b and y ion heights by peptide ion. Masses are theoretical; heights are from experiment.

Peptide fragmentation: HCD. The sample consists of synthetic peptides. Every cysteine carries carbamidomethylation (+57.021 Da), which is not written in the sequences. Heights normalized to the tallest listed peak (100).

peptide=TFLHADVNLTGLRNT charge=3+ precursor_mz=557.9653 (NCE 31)
[560.315,100.00%] y5;
[661.363,77.83%] y6;
[898.442,46.46%] b8;
[784.399,19.30%] b7;
[685.330,17.29%] b6;
[503.294,11.21%] y4;
[249.123,10.61%] b2;
[774.447,10.44%] y7;
[449.725,8.03%] b8^2+;
[390.210,7.69%] y3;
[570.303,7.34%] b5;
[1011.526,6.79%] b9;
[499.266,6.65%] b4;
[331.185,6.49%] y6^2+;
[343.169,2.78%] b6^2+;
[556.790,2.57%] b10^2+;
[506.267,2.25%] b9^2+;
[120.066,2.05%] y1;
[888.490,2.03%] y8;
[712.386,1.15%] y13^2+;
[392.703,1.13%] b7^2+;
[280.661,1.09%] y5^2+;
[362.207,0.96%] b3;
[776.915,0.88%] b14^2+;
[655.844,0.86%] y12^2+;
[252.150,0.79%] y4^2+;
[234.108,0.38%] y2;
[1173.622,0.30%] y11;
[719.894,0.30%] b13^2+;
[387.727,0.28%] y7^2+;
[585.301,0.28%] b11^2+

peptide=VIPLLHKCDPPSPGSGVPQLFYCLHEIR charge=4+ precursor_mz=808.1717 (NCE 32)
[738.377,100.00%] y11^2+;
[1475.746,59.23%] y11;
[990.483,46.44%] y7;
[1137.551,39.31%] y8;
[827.419,31.10%] y6;
[213.160,28.34%] b2;
[288.203,27.91%] y2;
[1077.544,27.15%] y19^2+;
[554.305,27.10%] y4;
[936.975,27.08%] y16^2+;
[1250.635,20.70%] y9;
[624.986,20.51%] y16^3+;
[718.698,18.02%] y19^3+;
[828.432,16.64%] b16^2+;
[667.389,16.02%] y5;
[1076.592,15.99%] b9;
[417.246,15.81%] y3;
[175.119,15.26%] y1;
[569.279,12.50%] y8^2+;
[495.745,10.96%] y7^2+;
[877.967,9.27%] b17^2+;
[888.448,7.70%] y15^2+;
[414.213,7.60%] y6^2+;
[625.821,6.78%] y9^2+;
[277.656,6.38%] y4^2+;
[1029.017,6.03%] y18^2+;
[938.480,5.52%] b25^3+;
[423.297,5.33%] b4;
[492.587,5.26%] y11^3+;
[980.491,5.26%] y17^2+;
[1006.509,4.85%] y26^3+;
[1378.694,4.82%] y10;
[310.213,4.37%] b3;
[673.440,3.81%] b6;
[859.938,3.72%] y14^2+;
[981.495,3.71%] b26^3+;
[689.850,3.55%] y10^2+;
[1357.730,3.34%] b12;
[816.422,3.15%] y13^2+;
[536.381,3.09%] b5;
[810.384,2.86%] y21^3+;
[538.800,2.60%] b9^2+;
[801.535,2.49%] b7;
[936.463,2.22%] y24^3+;
[787.911,2.05%] y12^2+;
[1047.064,1.93%] b20^2+;
[334.198,1.29%] y5^2+;
[321.193,1.03%] b8^3+

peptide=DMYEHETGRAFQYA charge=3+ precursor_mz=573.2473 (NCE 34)
[733.312,100.00%] b12^2+;
[253.118,70.85%] y2;
[669.283,57.91%] b11^2+;
[247.075,42.41%] b2;
[595.748,36.33%] b10^2+;
[560.230,32.74%] b9^2+;
[590.281,18.68%] y10^2+;
[410.138,16.27%] b3;
[913.453,10.24%] y8;
[736.334,8.81%] y12^2+;
[676.240,8.73%] b5;
[1042.495,7.46%] y9;
[805.282,6.98%] b6;
[539.181,3.83%] b4

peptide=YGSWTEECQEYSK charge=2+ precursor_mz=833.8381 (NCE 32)
[1173.473,100.00%] y9;
[814.340,69.53%] y6;
[943.383,61.04%] y7;
[1072.425,59.91%] y8;
[397.208,37.55%] y3;
[221.092,36.45%] b2;
[234.145,34.69%] y2;
[147.113,25.22%] y1;
[308.124,24.43%] b3;
[1446.584,22.28%] y11

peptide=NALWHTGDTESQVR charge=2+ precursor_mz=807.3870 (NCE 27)
[1129.523,100.00%] y10;
[992.464,91.80%] y9;
[658.305,75.93%] y11^2+;
[565.265,68.46%] y10^2+;
[299.171,68.12%] b3;
[891.417,56.15%] y8;
[1315.603,47.56%] y11;
[714.847,39.40%] y12^2+;
[622.310,31.67%] b5;
[719.368,28.05%] y6;
[186.087,26.90%] b2;
[723.357,24.45%] b6;
[485.251,20.64%] b4;
[750.365,15.43%] y13^2+;
[489.278,10.83%] y4;
[895.406,10.77%] b8;
[175.119,9.74%] y1;
[834.395,6.49%] y7;
[1428.687,3.96%] y12;
[1125.496,3.78%] b10;
[1340.587,3.32%] b12;
[618.321,3.29%] y5;
[1439.655,2.77%] b13;
[274.187,2.23%] y2

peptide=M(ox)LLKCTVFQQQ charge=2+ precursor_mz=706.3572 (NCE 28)
[147.076,100.00%] y1;
[862.453,99.12%] b7;
[275.135,71.04%] y2;
[374.211,57.67%] b3;
[1009.521,56.01%] b8;
[261.127,49.37%] b2;
[1137.579,28.42%] b9;
[763.384,25.37%] b6;
[550.262,19.47%] y4;
[569.293,17.00%] b9^2+;
[1038.504,15.86%] y8;
[403.194,15.81%] y3;
[662.336,14.40%] b5;
[505.264,13.88%] b8^2+;
[633.323,12.99%] b10^2+;
[1151.588,10.52%] y9;
[1265.638,9.59%] b10;
[431.730,7.04%] b7^2+;
[382.196,4.98%] b6^2+;
[502.306,4.47%] b4;
[649.330,3.75%] y5

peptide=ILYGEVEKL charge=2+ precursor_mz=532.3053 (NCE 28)
[837.435,100.00%] y7;
[227.175,34.74%] b2;
[950.519,23.82%] y8;
[674.372,22.00%] y6;
[260.197,8.84%] y2;
[675.371,7.07%] b6;
[419.221,6.28%] y7^2+;
[389.239,5.92%] y3;
[132.102,4.73%] y1;
[488.308,4.27%] y4;
[617.350,3.33%] y5;
[475.763,1.61%] y8^2+;
[390.239,1.28%] b3

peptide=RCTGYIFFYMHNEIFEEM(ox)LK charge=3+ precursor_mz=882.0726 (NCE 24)
[653.311,100.00%] y10^2+;
[860.374,99.56%] b13^2+;
[738.831,82.91%] b11^2+;
[1168.555,79.83%] y9;
[1339.596,77.29%] b10;
[751.356,70.61%] b6;
[898.424,67.82%] b7;
[916.916,66.11%] b14^2+;
[812.386,64.06%] y6;
[925.470,58.11%] y7;
[1045.492,57.13%] b8;
[795.853,54.79%] b12^2+;
[1208.556,53.96%] b9;
[1305.614,51.42%] y10;
[523.250,47.58%] b8^2+;
[147.113,41.67%] y1;
[990.450,39.60%] b15^2+;
[260.197,39.38%] y2;
[536.275,38.40%] y4;
[718.831,34.59%] y11^2+;
[407.232,33.84%] y3;
[1054.513,32.37%] y8;
[604.781,32.18%] b9^2+;
[1054.971,31.67%] b16^2+;
[449.716,30.47%] b7^2+;
[800.363,29.64%] y12^2+;
[638.271,25.05%] b5;
[665.317,22.83%] y5;
[1193.010,22.30%] b18^2+;
[1119.493,20.03%] b17^2+;
[1436.655,18.19%] y11